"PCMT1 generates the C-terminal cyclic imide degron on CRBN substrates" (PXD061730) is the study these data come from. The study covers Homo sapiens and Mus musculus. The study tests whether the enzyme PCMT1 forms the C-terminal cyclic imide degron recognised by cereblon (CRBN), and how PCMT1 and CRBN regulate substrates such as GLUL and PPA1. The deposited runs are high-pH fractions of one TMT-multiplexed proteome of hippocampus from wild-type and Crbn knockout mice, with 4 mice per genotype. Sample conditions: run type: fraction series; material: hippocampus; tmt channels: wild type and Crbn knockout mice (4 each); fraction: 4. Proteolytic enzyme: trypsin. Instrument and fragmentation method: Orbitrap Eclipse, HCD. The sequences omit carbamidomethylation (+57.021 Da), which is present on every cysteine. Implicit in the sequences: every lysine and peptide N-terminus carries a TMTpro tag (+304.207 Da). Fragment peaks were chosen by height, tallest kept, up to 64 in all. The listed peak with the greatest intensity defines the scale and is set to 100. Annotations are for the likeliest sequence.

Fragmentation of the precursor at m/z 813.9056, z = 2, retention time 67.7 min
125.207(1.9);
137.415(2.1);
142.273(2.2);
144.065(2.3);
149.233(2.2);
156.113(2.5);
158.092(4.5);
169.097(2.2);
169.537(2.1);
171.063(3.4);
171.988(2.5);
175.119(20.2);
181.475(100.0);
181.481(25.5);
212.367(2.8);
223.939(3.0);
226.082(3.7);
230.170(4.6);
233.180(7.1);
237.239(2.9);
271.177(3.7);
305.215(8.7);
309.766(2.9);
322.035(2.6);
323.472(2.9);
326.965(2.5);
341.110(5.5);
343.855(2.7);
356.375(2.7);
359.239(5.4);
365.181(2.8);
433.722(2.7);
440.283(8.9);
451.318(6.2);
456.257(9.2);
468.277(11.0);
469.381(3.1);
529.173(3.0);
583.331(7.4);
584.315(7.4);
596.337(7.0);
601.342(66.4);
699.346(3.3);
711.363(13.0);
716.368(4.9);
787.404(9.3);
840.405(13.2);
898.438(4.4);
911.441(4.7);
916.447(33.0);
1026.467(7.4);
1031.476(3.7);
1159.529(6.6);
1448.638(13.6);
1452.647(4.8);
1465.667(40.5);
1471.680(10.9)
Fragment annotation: y1-NH3 (158.092) | y1 (175.119) | y2-NH3 (271.177) | whole tag (305.215) | y3 (359.239) | a1 (440.283) | y4-NH3 (456.257) | b1 (468.277) | y5-NH3 (584.315) | b2 (596.337) | y5 (601.342) | y6-NH3 (699.346) | b3 (711.363) | y6 (716.368) | y7 (787.404) | b4 (840.405) | y8-H2O (898.438) | b5 (911.441) | y8 (916.447) | b6 (1026.467) | y9 (1031.476) | y10 (1159.529)
Best match: YQDEADQNALR - 99%
Mods: only the fixed ones
Theoretical neutral mass: 1625.7970 Da
Error: -0.2 ppm
Matched intensity: 47%
Bonds covered: 8 of 10
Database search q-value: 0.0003
Protein match: General transcription factor 3C polypeptide 1 (Gtf3c1, Q8K284)
Protein's organism: Mus musculus
Stretches of unproven order: Q7-N8, A9-L10